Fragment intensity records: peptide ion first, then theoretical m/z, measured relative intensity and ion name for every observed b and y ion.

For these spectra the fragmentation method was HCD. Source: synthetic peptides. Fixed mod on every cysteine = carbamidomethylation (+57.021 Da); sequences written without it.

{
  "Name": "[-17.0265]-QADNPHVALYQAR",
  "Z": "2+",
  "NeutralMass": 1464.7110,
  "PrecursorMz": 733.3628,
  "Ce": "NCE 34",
  "mzs": [175.1190, 183.0764, 246.1561, 298.1034, 374.2146, 412.1463, 479.2669, 509.1991, 527.7933, 537.2780, 584.8147, 642.3282, 646.2579, 650.3621, 721.3992, 745.3264, 816.3635, 820.4676, 929.4476, 957.5265, 1054.5792, 1092.5109],
  "intensities": [15, 3, 5, 4, 7, 26, 23, 4, 33, 19, 2, 1, 37, 20, 100, 14, 10, 70, 6, 22, 14, 2],
  "annotation": ["y1+", "b2+", "y2+", "b3+", "y3+", "b4+", "y8++", "b5+", "y9++", "y4+", "y10++", "y11++", "b6+", "y5+", "y6+", "b7+", "b8+", "y7+", "b9+", "y8+", "y9+", "b10+"]
}

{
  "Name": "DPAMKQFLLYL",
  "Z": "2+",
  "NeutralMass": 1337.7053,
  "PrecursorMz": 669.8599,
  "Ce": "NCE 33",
  "mzs": [132.1019, 213.0870, 284.1241, 295.1652, 336.1627, 408.2493, 409.6969, 415.1646, 466.2390, 522.7809, 543.2595, 604.3126, 671.3181, 818.3865, 924.5553, 931.4706, 1044.5547, 1207.6180],
  "intensities": [16, 10, 28, 100, 1, 2, 8, 10, 17, 6, 6, 3, 10, 24, 4, 42, 44, 2],
  "annotation": ["y1+", "b2+", "b3+", "y2+", "b6++", "y3+", "b7++", "b4+", "b8++", "b9++", "b5+", "b10++", "b6+", "b7+", "y7+", "b8+", "b9+", "b10+"]
}

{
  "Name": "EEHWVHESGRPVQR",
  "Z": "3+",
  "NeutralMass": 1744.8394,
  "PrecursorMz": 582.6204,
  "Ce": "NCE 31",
  "mzs": [175.1190, 259.0925, 396.1514, 400.2303, 464.7516, 499.2987, 533.2811, 582.2307, 582.8152, 624.2812, 675.8549, 681.2991, 744.3843, 786.3711, 818.3580, 947.4006],
  "intensities": [9, 2, 23, 16, 10, 8, 53, 7, 99, 1, 100, 3, 20, 2, 1, 2],
  "annotation": ["y1+", "b2+", "b3+", "y7++", "y8++", "y4+", "y9++", "b4+", "y10++", "b10++", "y11++", "b5+", "y12++", "b13++", "b6+", "b7+"]
}

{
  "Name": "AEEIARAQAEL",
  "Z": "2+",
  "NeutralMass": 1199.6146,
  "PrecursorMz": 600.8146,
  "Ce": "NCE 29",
  "mzs": [132.1019, 201.0870, 261.1445, 330.1296, 332.1816, 379.7114, 435.2274, 443.2137, 460.2402, 470.7460, 500.7747, 514.2507, 535.2673, 670.3519, 687.3784, 741.3890, 758.4155, 869.4476, 871.4996, 940.4847, 1000.5422, 1069.5272],
  "intensities": [18, 100, 8, 46, 8, 4, 12, 8, 2, 14, 1, 3, 6, 12, 13, 14, 44, 45, 27, 32, 37, 22],
  "annotation": ["y1+", "b2+", "y2+", "b3+", "y3+", "y7++", "b8++", "b4+", "y4+", "b9++", "y9++", "b5+", "b10++", "b6+", "y6+", "b7+", "y7+", "b8+", "y8+", "b9+", "y9+", "b10+"]
}

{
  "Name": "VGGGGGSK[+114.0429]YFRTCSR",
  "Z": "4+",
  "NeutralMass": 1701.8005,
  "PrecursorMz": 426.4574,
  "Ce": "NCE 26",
  "mzs": [136.0737, 157.0972, 175.1190, 214.1186, 340.1689, 411.2049, 413.7031, 440.2155, 459.2227, 478.2299, 495.2347, 497.2370, 510.2369, 516.2441, 523.2293, 535.2513, 616.3036, 659.8197, 679.3304, 688.3304, 716.8411, 745.3519, 773.8626],
  "intensities": [3, 7, 1, 1, 4, 2, 11, 8, 16, 36, 35, 91, 10, 73, 2, 100, 16, 21, 1, 31, 32, 36, 2],
  "annotation": ["imm Y", "b2+", "y1+", "b3+", "y5++", "y8+++", "y6++", "y9+++", "y10+++", "y11+++", "y7++", "y12+++", "b14+++", "y13+++", "y4+", "y14+++", "y8++", "y9++", "y5+", "y10++", "y11++", "y12++", "y13++"]
}

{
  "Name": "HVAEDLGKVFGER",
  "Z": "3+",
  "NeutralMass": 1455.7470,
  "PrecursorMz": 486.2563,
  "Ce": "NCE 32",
  "mzs": [175.1190, 237.1346, 304.1616, 308.1717, 361.1830, 368.2110, 396.7218, 437.2143, 453.2638, 475.2587, 508.2514, 510.7773, 552.2413, 575.2986, 607.3198, 610.8171, 660.3513, 665.3253, 722.3468, 735.4148, 792.4363, 850.4418, 905.5203, 1020.5472],
  "intensities": [16, 44, 4, 6, 25, 9, 10, 7, 22, 5, 100, 8, 45, 5, 89, 34, 17, 16, 23, 12, 32, 5, 5, 5],
  "annotation": ["y1+", "b2+", "y2+", "b3+", "y3+", "y6++", "y7++", "b4+", "y8++", "b9++", "y4+", "y9++", "b5+", "y10++", "y5+", "y11++", "y12++", "b6+", "b7+", "y6+", "y7+", "b8+", "y8+", "y9+"]
}

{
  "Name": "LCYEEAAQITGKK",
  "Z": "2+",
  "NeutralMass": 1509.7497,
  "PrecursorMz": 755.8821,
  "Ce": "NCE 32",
  "mzs": [147.1128, 274.1220, 332.2292, 433.2769, 437.1853, 546.3610, 619.3248, 674.4196, 699.3401, 745.4567, 816.4938, 837.3447, 945.5364, 1074.5790, 1237.6423],
  "intensities": [11, 74, 16, 34, 7, 18, 10, 11, 30, 30, 43, 6, 48, 57, 100],
  "annotation": ["y1+", "b2+", "y3+", "y4+", "b3+", "y5+", "y11++", "y6+", "y12++", "y7+", "y8+", "b7+", "y9+", "y10+", "y11+"]
}